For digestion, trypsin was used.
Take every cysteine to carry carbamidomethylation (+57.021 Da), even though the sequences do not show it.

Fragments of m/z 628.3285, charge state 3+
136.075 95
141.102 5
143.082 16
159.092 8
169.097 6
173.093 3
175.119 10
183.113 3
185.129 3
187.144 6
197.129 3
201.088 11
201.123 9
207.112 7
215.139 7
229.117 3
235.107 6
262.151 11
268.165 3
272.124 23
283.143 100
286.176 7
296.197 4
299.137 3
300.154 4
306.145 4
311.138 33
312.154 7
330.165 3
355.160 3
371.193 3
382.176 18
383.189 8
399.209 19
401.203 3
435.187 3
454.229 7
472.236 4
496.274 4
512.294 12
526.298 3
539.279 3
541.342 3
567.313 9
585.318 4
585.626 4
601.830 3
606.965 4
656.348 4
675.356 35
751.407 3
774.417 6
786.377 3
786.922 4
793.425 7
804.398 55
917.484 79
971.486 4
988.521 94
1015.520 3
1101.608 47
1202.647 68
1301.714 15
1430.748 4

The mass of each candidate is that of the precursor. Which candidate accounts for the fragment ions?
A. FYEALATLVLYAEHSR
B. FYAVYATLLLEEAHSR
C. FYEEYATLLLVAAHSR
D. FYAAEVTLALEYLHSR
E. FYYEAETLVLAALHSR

(D)

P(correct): 99%
Annotated peaks: 283.143 = a2 | 136.075 = imm. Y | 988.521 = y8 | 917.484 = y7 | 1202.647 = y10 | 804.398 = y6 | 1101.608 = y9 | 675.356 = y5 | 311.138 = b2 | 272.124 = internal-AAE | 399.209 = y3 | 382.176 = b3 | 143.082 = internal-AA | 1301.714 = y11 | 512.294 = y4 | 201.088 = internal-AE | 262.151 = y2 | 175.119 = y1 | 201.123 = internal-VT | 312.154 = internal-EVT-H2O | 286.176 = internal-TLA | 207.112 = internal-YA-CO | 215.139 = internal-TL | 187.144 = internal-TL-CO | 235.107 = internal-YA | 971.486 = y8-NH3 | 300.154 = internal-AEV | 786.922 = y14 2+ | 1430.748 = y12 | 306.145 = internal-YAA | 601.830 = y10 2+ | 435.187 = internal-YAAE | 185.129 = internal-LA | 229.117 = internal-EV | 330.165 = internal-EVT | 183.113 = internal-VT-H2O | 173.093 = internal-AE-CO | 197.129 = internal-TL-H2O | 751.407 = y13 2+ | 268.165 = internal-TLA-H2O | 401.203 = internal-AEVT | 371.193 = internal-AAEV